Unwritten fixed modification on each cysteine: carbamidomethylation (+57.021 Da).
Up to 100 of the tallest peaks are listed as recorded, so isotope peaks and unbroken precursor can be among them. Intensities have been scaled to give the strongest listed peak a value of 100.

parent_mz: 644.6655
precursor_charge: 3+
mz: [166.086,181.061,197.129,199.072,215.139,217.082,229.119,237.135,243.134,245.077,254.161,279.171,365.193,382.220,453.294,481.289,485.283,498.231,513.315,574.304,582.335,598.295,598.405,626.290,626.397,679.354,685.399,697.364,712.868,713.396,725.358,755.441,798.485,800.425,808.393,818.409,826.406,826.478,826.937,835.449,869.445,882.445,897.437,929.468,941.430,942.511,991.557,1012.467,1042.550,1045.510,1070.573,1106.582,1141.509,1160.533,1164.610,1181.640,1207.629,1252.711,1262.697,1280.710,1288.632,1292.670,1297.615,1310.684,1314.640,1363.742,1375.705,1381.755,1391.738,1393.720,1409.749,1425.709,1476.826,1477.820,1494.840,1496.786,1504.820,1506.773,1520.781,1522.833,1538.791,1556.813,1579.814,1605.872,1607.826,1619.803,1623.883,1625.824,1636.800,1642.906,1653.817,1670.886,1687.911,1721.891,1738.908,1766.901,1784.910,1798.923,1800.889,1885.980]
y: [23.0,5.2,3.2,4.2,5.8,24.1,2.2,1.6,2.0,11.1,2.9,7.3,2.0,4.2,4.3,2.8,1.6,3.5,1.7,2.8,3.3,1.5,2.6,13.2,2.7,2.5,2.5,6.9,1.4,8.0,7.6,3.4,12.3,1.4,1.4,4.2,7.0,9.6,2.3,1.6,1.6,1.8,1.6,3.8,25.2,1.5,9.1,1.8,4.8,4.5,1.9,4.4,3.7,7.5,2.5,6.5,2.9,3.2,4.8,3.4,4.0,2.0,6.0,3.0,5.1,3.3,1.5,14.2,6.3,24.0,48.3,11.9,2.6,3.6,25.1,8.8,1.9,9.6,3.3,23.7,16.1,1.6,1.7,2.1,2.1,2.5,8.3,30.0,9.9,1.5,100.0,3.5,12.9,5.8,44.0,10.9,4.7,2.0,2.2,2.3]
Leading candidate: DEPRQVTDAERKVEIF, near certain
Precursor error: -0.1 ppm
Bond coverage: 12 of 15
Source protein: Large ribosomal subunit protein eL13 (rpl-13, P91128)
Location: 164-179
Taxon: Caenorhabditis elegans
Neutral mass: 1930.975 Da
Residues whose order the peaks leave open: D1-E2, P3-R4, V13-E14
Fragment assignments: 166.086 (y(1)), 279.171 (y(2)), 991.557 (y(8)), 1106.582 (y(9)), 1207.629 (y(10)), 1687.911 (y(14)), 245.077 (b(2)), 498.231 (b(4)), 626.290 (b(5)), 725.358 (b(6)), 826.406 (b(7)), 941.430 (b(8)), 1012.467 (b(9)), 1141.509 (b(10)), 1297.615 (b(11)), 1425.709 (b(12)), 1653.817 (b(14)), 1766.901 (b(15)), 1670.886 (y(14)-NH3), 835.449 (y(14)-H2O(2+)), 808.393 (b(7)-H2O), 1506.773 (b(13)-H2O), 1636.800 (b(14)-NH3), 818.409 (b(14)-H2O(2+)), 217.082 (a(2)), 598.295 (a(5)), 697.364 (a(6)), 1625.824 (a(14)), 1738.908 (a(15)), 215.139 (internal-EI-CO), 229.119 (internal-VE), 243.134 (internal-EI), 254.161 (internal-PR), 382.220 (internal-PRQ), 481.289 (internal-PRQV), 485.283 (internal-RQVT), 513.315 (internal-ERKV), 582.335 (internal-PRQVT)

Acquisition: The analysed material came from Caenorhabditis elegans. The sample: strain: syp-4::ha(ie29); gfp::cosa-1(meIs8); genotype: HA-tagged SYP-4, GFP-tagged COSA-1; material: meiotic nuclei from germline; time: young adult (48 hours after L1); medium: peptone-enriched nematode growth medium with E. coli OP50; treatment: bait: anti-HA antibody (SYP-4::HA); extract: anti-HA immunoprecipitation, in-gel digestion. Enzymatic digestion was performed using chymotrypsin.